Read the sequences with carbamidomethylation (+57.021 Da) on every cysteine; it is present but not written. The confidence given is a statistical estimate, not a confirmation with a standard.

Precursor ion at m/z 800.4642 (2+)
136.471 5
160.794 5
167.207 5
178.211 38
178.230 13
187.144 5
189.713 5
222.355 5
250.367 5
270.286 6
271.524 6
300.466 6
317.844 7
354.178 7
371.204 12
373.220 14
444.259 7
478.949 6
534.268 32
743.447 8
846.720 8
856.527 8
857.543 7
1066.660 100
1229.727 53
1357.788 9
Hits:
1. K[+114.0429]QYPISLVLAPTR	99%
Modifications: a diglycine remnant of ubiquitin on K1; Chemical formula: C73H122N20O20; Mass error: -0.4 ppm; Cleavages seen: 6 of 12; Observed mass: 1598.914 Da; Stretches of unproven order: P4-I5, S6-L9, P11-R13
Marked peaks: [(1066.66, "y10"), (1229.73, "y11"), (534.27, "b3"), (373.22, "y3"), (371.20, "b2"), (1357.79, "y12"), (856.53, "y8"), (444.26, "y4"), (354.18, "b2-NH3")]

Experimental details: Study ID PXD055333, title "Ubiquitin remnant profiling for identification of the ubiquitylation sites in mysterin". Origin (species): Homo sapiens. Protease for the digest: trypsin. These are HCD spectra acquired on Orbitrap Fusion Lumos.